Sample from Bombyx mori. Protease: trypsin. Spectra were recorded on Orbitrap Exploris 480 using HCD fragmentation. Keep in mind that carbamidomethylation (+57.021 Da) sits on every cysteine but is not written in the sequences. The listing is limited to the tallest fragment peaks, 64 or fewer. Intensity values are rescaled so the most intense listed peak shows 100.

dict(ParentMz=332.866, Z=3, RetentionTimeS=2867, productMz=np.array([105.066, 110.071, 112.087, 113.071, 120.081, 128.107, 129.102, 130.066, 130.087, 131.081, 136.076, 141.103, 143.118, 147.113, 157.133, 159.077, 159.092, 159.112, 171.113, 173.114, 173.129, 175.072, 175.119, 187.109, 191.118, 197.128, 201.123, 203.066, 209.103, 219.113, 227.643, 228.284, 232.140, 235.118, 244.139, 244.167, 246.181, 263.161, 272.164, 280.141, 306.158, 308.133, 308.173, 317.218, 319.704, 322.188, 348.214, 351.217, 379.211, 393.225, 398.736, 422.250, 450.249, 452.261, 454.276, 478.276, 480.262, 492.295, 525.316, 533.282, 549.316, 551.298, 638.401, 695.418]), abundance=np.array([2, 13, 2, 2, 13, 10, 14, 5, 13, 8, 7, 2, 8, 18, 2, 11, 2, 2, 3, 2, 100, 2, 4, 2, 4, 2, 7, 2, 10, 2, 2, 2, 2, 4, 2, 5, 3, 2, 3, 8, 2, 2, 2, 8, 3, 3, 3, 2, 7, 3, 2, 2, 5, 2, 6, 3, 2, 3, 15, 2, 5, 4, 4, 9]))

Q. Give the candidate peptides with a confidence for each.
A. SITGLAHAVK, probability 0.99

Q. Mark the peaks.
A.
110.071: immonium H
129.102: y1-H2O
130.087: y1-NH3
131.081: internal-TG-CO
143.118: internal-GL-CO
147.113: y1
159.077: internal-TG
159.112: y3 2+
171.113: internal-GL
173.129: a2
201.123: b2
209.103: internal-AH
227.643: y4 2+
246.181: y2
263.161: y5 2+
280.141: internal-AHA
308.173: internal-HAV
317.218: y3
319.704: y6 2+
322.188: internal-LAH
348.214: y7 2+
379.211: internal-GLAH
393.225: internal-LAHA
398.736: y8 2+
454.276: y4
525.316: y5
638.401: y6
695.418: y7

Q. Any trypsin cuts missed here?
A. No missed cleavages.